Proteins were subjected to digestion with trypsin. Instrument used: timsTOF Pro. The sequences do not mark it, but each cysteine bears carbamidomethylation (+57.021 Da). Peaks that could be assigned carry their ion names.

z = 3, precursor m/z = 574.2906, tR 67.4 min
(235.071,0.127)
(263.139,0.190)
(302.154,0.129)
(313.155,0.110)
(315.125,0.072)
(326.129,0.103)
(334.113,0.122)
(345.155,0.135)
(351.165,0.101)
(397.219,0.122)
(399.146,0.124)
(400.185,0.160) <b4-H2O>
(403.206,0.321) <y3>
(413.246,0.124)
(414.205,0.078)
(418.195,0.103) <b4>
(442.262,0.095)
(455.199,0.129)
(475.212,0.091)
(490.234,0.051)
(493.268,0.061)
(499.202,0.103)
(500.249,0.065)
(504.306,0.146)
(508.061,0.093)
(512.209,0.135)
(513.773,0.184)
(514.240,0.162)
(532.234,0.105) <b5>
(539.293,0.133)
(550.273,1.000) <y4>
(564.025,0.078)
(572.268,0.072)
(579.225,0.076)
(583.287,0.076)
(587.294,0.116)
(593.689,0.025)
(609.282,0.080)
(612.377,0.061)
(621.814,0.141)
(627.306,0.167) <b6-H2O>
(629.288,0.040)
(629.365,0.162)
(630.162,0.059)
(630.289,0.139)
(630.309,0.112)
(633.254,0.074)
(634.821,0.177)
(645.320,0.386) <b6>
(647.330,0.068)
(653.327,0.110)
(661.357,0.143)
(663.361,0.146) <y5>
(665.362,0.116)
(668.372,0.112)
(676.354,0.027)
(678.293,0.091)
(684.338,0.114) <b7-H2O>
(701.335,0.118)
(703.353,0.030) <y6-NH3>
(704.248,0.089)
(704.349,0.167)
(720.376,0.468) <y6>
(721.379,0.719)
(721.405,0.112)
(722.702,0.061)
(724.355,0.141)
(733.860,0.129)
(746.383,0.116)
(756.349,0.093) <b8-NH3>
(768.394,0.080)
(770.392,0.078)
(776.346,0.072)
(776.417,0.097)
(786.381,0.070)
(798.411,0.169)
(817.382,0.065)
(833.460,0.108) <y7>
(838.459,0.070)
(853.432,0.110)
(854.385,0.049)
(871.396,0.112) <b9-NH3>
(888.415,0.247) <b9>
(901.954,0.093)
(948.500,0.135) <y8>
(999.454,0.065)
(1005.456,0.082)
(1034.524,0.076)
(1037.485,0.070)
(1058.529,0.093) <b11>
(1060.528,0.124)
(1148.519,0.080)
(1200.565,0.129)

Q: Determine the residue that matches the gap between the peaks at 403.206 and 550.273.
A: A difference of 147.067 is observed; it matches phenylalanine (F), residue mass 147.068.

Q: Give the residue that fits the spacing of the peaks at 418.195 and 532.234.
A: The gap is 114.039, which matches asparagine (N), residue mass 114.043.

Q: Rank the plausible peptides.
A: TTNTNIGADIGLFNNR
Probability correct: 0.99